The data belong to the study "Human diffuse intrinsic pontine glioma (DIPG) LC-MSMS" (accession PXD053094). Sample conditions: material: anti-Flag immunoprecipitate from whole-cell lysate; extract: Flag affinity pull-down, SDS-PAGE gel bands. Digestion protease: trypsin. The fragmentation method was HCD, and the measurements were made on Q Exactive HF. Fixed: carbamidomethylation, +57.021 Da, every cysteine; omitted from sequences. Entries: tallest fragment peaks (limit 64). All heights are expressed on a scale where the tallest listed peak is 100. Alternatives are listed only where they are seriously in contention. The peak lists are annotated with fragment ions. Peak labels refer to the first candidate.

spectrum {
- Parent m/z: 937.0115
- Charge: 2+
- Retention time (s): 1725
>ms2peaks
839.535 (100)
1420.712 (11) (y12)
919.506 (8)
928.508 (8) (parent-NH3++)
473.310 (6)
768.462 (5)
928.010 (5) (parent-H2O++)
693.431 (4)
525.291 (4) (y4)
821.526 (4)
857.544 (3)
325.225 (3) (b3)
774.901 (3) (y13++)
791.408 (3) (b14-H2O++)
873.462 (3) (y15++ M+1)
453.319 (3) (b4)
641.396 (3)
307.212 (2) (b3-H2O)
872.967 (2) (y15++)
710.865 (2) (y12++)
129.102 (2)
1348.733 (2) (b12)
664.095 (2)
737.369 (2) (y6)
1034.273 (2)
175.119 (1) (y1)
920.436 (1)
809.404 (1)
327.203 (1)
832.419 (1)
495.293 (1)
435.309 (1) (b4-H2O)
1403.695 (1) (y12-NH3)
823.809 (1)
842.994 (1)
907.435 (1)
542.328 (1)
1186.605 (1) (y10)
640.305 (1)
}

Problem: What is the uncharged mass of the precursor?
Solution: 1872.008 Da, obtained as 2 × (m/z − 1.00728).

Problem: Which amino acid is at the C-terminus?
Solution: Residue: arginine (R).

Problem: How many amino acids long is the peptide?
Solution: Number of residues: 16.

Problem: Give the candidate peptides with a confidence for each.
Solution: KPVKPHSSFKPDNHVR
Estimated probability: 99%